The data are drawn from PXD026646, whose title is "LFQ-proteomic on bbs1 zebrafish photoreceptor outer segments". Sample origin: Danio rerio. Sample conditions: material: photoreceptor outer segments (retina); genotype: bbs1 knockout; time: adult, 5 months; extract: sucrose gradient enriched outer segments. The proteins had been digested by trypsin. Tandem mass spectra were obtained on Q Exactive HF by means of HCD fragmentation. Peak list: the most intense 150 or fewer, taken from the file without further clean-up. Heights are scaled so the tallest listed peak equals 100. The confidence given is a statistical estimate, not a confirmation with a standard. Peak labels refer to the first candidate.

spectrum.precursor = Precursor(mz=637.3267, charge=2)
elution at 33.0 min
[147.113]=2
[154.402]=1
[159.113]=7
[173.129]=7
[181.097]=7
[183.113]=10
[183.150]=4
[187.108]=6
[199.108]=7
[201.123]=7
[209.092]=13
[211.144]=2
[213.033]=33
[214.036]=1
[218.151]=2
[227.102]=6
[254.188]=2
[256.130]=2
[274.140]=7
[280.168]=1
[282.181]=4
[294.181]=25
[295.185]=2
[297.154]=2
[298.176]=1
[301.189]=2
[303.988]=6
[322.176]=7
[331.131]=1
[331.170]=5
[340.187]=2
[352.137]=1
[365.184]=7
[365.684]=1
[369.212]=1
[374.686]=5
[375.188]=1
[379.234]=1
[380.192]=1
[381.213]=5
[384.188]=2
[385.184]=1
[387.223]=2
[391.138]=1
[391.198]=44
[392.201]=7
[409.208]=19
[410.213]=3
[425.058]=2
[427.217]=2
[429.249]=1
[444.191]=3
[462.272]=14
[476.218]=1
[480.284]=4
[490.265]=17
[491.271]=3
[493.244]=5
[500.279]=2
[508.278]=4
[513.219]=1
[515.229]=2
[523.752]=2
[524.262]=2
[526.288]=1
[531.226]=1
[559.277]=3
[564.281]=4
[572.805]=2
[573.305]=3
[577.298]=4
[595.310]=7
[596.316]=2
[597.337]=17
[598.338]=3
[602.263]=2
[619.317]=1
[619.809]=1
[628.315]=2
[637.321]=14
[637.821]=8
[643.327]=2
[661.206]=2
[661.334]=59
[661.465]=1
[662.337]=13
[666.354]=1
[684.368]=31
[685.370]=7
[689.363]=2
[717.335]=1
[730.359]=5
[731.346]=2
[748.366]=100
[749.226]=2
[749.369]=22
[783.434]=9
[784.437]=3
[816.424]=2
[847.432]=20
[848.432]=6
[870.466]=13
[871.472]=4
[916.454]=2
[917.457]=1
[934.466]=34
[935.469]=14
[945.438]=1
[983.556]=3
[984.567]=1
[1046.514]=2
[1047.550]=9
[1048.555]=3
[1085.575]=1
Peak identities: 147.113 y1 +K, 218.151 y2 +A, 365.184 y3 +M(ox), 493.244 y4 +Q, 564.281 y5 +A, 661.334 y6 +P, 331.170 y6(2+), 748.366 y7 +S, 374.686 y7(2+), 847.432 y8 +V, 934.466 y9 +S, 1047.550 y10 +I, 572.805 y11(2+) +P, 227.102 b2 +EP, 340.187 b3 +I, 427.217 b4 +S, 526.288 b5 +V, 201.123 y2-NH3, 301.189 y3-CH4SO, 476.218 y4-NH3, 500.279 y5-CH4SO, 597.337 y6-CH4SO, 684.368 y7-CH4SO, 730.359 y7-H2O, 731.346 y7-NH3, 783.434 y8-CH4SO, 870.466 y9-CH4SO, 916.454 y9-H2O, 983.556 y10-CH4SO, 209.092 b2-H2O, 322.176 b3-H2O, 409.208 b4-H2O, 508.278 b5-H2O, 595.310 b6-H2O, 199.108 a2, 628.315 p-H2O(2+), 159.113 internal SV-CO, 183.150 internal PI-CO, 187.108 internal SV, 211.144 internal PI, 256.130 internal SPA, 274.140 internal SVS, 280.168 internal PIS-H2O, 297.154 internal PAQ, 298.176 internal PIS, 384.188 internal SPAQ, 387.223 internal ISVS, 444.191 internal PAQM(ox), 515.229 internal PAQM(ox)A, 375.188 y7(2+) isotope, 410.213 b4-H2O isotope, 573.305 y11(2+) isotope, 596.316 b6-H2O isotope, 598.338 y6-CH4SO isotope, 662.337 y6 isotope, 685.370 y7-CH4SO isotope, 749.369 y7 isotope, 784.437 y8-CH4SO isotope, 848.432 y8 isotope, 871.472 y9-CH4SO isotope, 917.457 y9-H2O isotope, 935.469 y9 isotope, 984.567 y10-CH4SO isotope, 1048.555 y10 isotope
Candidate: EPISVSPAQM(ox)AK (0.99)
Mods: oxidation on M10; Theoretical neutral mass: 1272.6384 Da; Share of listed intensity explained: 68%; Backbone bonds with an ion: 11 of 11; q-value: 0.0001; From protein: Carbonic anhydrase (cahz, Q92051); Protein's organism: Danio rerio; Order not fixed by the main ion series: none